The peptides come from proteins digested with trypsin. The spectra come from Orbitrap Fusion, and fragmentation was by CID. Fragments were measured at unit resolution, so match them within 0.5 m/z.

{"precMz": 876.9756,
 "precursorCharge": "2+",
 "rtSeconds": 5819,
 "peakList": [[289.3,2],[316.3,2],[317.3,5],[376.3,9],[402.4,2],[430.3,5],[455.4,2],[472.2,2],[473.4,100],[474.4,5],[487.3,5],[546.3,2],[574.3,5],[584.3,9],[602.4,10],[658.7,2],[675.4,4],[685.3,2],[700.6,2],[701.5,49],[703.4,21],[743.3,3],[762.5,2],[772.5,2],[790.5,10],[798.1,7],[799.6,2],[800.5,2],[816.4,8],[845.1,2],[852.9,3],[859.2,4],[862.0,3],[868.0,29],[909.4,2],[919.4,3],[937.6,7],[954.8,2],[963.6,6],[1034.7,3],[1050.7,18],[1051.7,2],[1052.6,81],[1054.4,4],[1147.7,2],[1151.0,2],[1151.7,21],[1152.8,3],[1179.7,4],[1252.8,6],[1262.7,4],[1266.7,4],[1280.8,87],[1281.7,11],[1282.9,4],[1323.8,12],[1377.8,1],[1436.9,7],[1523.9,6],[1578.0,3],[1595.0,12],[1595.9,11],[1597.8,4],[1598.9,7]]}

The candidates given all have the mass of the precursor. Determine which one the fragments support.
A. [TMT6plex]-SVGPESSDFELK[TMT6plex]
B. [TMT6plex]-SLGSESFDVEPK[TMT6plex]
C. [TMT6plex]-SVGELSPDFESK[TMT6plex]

Option: B; peptide: [TMT6plex]-SLGSESFDVEPK[TMT6plex].

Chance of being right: 99%
Peak labels:
y1	376.3
y2	473.4
y3	602.4
y4	701.5
y5	816.4
y6	963.6
y7	1050.7
y8	1179.7
y9	1266.7
y10	1323.8
y11	1436.9
b1	317.3
b2	430.3
b3	487.3
b4	574.3
b5	703.4
b6	790.5
b7	937.6
b8	1052.6
b9	1151.7
b10	1280.8
b11	1377.8
y2-H2O	455.4
y3-H2O	584.3
y5-NH3	799.6
b6-H2O	772.5
b7-H2O	919.4
b8-H2O	1034.7
b10-H2O	1262.7
a1	289.3
a2	402.4
a5	675.4
a10	1252.8
prec-H2O²⁺	868.0
y2+i	474.4
y5-NH3+i	800.5
y7+i	1051.7
b9+i	1152.8
b10+i	1281.7